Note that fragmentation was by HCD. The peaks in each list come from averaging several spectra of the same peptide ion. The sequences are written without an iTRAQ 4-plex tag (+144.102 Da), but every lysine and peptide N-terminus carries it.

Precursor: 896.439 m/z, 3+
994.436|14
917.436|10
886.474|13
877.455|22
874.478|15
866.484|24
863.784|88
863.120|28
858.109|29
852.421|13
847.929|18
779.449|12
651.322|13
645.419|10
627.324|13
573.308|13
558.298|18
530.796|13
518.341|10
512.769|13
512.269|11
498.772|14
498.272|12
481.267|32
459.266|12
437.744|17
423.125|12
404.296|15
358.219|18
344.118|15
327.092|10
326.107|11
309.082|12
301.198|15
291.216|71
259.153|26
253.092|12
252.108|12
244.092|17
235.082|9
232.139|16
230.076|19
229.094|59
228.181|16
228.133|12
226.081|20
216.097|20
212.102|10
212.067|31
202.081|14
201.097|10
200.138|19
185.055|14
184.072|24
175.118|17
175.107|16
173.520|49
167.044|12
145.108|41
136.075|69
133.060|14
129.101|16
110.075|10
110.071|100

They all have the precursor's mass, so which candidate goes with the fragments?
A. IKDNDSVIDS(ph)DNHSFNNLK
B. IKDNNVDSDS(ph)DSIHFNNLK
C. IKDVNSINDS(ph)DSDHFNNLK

Option A. Ion types: b and y; matched: 10 for A, 5 for B and 5 for C.

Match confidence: 90%
Peak assignments:
| m/z | ion |
|---|---|
| 291.22 | y1 |
| 404.30 | y2 |
| 518.34 | y3 |
| 779.45 | y5 |
| 866.48 | y6 |
| 645.42 | b3 |
| 874.48 | b5 |
| 437.74 | b5 2+ |
| 481.27 | b6 2+ |
| 530.80 | b7 2+ |
| 651.32 | y10-H3PO4 2+ |
| 863.78 | parent-H3PO4 3+ |
| 110.07 | imm H |
| 145.11 | tag ion |